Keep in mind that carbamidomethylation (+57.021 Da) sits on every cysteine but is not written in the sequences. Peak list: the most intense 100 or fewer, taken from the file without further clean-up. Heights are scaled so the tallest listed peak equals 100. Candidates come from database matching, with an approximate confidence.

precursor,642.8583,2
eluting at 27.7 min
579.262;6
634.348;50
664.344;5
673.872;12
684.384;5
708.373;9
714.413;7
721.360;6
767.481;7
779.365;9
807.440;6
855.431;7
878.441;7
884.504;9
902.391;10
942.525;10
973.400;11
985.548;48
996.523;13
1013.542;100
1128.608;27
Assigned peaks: {"634.348": "precursor-NH3^2+", "684.384": "b5", "714.413": "y6", "884.504": "b7", "942.525": "y8", "985.548": "a8", "996.523": "b8-NH3", "1013.542": "b8", "1128.608": "y9"}
Best hit: RWVEILSEPR - confident, 99%
Mods: none | Chemical formula: C58H93N17O16 | Precursor error: +2.7 ppm | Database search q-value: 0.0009 | Neutral mass: 1283.702 Da | Order taken from the database: V3-E4, L6-S7, P9-R10

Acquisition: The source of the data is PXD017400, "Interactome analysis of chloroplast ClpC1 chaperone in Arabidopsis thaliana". The biological material was derived from Arabidopsis thaliana. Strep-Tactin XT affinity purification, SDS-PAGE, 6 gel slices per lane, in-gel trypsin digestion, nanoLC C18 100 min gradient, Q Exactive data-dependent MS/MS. Conditions of this sample: material: rosette leaf, StrepTactin affinity eluate. The enzyme used for digestion was trypsin. Tandem mass spectra were obtained on Q Exactive.